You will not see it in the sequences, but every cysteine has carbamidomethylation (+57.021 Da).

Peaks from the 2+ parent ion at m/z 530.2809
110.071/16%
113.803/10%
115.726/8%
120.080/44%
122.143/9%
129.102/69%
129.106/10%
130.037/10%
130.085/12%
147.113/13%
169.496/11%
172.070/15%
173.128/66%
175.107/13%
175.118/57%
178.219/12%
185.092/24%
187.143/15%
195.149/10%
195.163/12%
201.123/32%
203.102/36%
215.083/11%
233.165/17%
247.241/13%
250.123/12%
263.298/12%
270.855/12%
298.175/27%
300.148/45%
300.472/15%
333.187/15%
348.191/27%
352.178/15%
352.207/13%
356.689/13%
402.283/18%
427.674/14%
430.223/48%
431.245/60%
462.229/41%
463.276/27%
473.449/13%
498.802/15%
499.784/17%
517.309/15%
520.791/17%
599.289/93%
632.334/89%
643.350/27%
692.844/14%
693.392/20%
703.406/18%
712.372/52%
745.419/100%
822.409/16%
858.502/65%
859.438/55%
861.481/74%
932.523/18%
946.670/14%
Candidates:
- SLFLHETGR - 99%
Elemental formula: C47H74N14O14; Mass error: -3.4 ppm; Explained intensity: 36%; Protein match: Flavodoxin/nitric oxide synthase (Fjoh_4069, A5FCJ8); Position in protein: 121-129; Observed mass: 1058.547 Da; Residues the ladder does not order: S1-L2, T7-G8
Peaks accounted for:
110.071/16% [imm(H)]
113.803/10% [?]
115.726/8% [?]
120.080/44% [imm(F)]
122.143/9% [?]
129.102/69% [?]
129.106/10% [?]
130.037/10% [?]
130.085/12% [?]
147.113/13% [?]
169.496/11% [?]
172.070/15% [?]
173.128/66% [a2]
175.107/13% [?]
175.118/57% [y1]
178.219/12% [?]
185.092/24% [?]
187.143/15% [?]
195.149/10% [?]
195.163/12% [?]
201.123/32% [b2]
203.102/36% [?]
215.083/11% [?]
233.165/17% [?]
247.241/13% [?]
250.123/12% [?]
263.298/12% [?]
270.855/12% [?]
298.175/27% [?]
300.148/45% [y5^2+]
300.472/15% [?]
333.187/15% [y3]
348.191/27% [b3]
352.178/15% [?]
352.207/13% [?]
356.689/13% [y6^2+]
402.283/18% [?]
427.674/14% [?]
430.223/48% [y7^2+]
431.245/60% [?]
462.229/41% [y4]
463.276/27% [?]
473.449/13% [?]
498.802/15% [?]
499.784/17% [?]
517.309/15% [?]
520.791/17% [?]
599.289/93% [y5]
632.334/89% [?]
643.350/27% [?]
692.844/14% [?]
693.392/20% [?]
703.406/18% [?]
712.372/52% [y6]
745.419/100% [?]
822.409/16% [?]
858.502/65% [?]
859.438/55% [y7]
861.481/74% [?]
932.523/18% [?]
946.670/14% [?]
Probable co-eluting peptide: TTLIDDKVR, 2+, precursor 530.80. Ions: 203.102 b2 | 402.283 y3 | 517.309 y4 | 632.334 y5 | 745.419 y6 | 858.502 y7

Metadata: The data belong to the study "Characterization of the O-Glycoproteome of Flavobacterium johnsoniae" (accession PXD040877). The sample was prepared from Flavobacterium johnsoniae UW101. Sample conditions: strain: UW101; extract: SDS-PAGE gel bands, trypsin digest. Peptides were produced with trypsin as the protease. For these measurements the instrument was Orbitrap Fusion Lumos.